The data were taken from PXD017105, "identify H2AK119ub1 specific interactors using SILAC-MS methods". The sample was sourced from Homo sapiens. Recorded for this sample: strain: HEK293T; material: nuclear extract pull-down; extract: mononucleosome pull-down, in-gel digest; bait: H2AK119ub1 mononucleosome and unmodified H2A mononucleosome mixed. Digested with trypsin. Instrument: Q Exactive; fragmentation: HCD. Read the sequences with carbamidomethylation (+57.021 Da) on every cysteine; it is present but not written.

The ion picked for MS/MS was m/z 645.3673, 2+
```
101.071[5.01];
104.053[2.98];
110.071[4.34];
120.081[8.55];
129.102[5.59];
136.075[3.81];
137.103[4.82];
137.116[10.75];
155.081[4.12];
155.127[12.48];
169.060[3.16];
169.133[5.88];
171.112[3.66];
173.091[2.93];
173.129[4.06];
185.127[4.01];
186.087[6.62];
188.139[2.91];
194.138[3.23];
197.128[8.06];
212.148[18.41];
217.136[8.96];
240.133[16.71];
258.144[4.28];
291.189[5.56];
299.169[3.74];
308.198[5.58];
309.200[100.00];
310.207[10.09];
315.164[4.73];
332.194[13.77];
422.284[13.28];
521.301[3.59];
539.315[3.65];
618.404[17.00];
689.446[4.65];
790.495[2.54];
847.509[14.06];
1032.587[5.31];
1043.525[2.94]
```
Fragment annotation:
155.13  y1+ +K[Label:13C(6)15N(2)]
212.15  y2+ +G
309.20  y3+ +P
422.28  y4+ +L
618.40  y6+ +PV
689.45  y7+ +A
790.50  y8+ +T
847.51  y9+ +G
1032.59  y11+ +GQ
258.14  b3+ +GSL
315.16  b4+ +G
137.12  y1-H2O+
194.14  y2-H2O+
291.19  y3-H2O+
240.13  b3-H2O+
155.08  internal-PG
169.13  internal-PV-CO
171.11  internal-LG
173.09  internal-TA
186.09  internal-GQ
197.13  internal-PV
299.17  internal-LGQ
101.07  imm(Q)
Top candidate: GSLGQGTAPVLPGK[Label:13C(6)15N(2)] 0.99
PTMs: a heavy SILAC label on K14; Chemical formula: C50[13C]6H96N14[15N]2O18; Calculated monoisotopic mass: 1288.7230 Da; Intensity explained: 75%; Neutral mass: 1288.720 Da; Residues the ladder does not order: G1-L3, P9-V10